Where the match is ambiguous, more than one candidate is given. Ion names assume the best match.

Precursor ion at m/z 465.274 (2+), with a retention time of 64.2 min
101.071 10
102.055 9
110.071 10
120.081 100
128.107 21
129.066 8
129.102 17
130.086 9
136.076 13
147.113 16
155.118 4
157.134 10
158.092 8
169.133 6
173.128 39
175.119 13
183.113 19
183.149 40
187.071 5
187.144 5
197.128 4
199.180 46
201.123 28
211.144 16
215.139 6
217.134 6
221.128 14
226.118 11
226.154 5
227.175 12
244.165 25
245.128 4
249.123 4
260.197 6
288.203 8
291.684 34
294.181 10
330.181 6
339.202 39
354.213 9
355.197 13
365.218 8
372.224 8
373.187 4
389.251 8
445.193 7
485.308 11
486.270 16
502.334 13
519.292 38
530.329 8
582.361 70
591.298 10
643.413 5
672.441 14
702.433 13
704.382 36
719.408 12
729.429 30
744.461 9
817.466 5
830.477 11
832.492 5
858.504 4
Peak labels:
immonium Q: 101.07
immonium F: 120.08
y1-H2O: 129.10
y1-NH3: 130.09
y1: 147.11
a2: 173.13
b2-H2O: 183.11
int(PL-CO): 183.15
b2: 201.12
int(PL): 211.14
int(FP-CO): 217.13
int(TF-CO): 221.13
int(QP): 226.12
y2-H2O: 226.15
y2: 244.17
int(FP): 245.13
int(TF): 249.12
y5^2: 291.68
b3-H2O: 330.18
int(PLQ): 339.20
y3-H2O: 354.21
y3-NH3: 355.20
y6^2: 365.22
y3: 372.22
y4: 485.31
int(FPLQ): 486.27
y5: 582.36
y6: 729.43
y7: 830.48
Proposed sequence: VTFPLQPK - very high, 99%
Modifications: none
Formula: C45H72N10O11
Backbone bonds with an ion: 7 of 7
From protein: von Willebrand factor A domain-containing protein 5A (VWA5A, O00534)
Location: 531-538
Organism: Homo sapiens
Measured neutral mass: 928.533 Da
Residues the ladder does not order: none

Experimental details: The sample was taken from Homo sapiens. Recorded for this sample: material: saliva; clinical group: healthy; fraction: 5. Digest: trypsin. For these spectra the fragmentation method was HCD.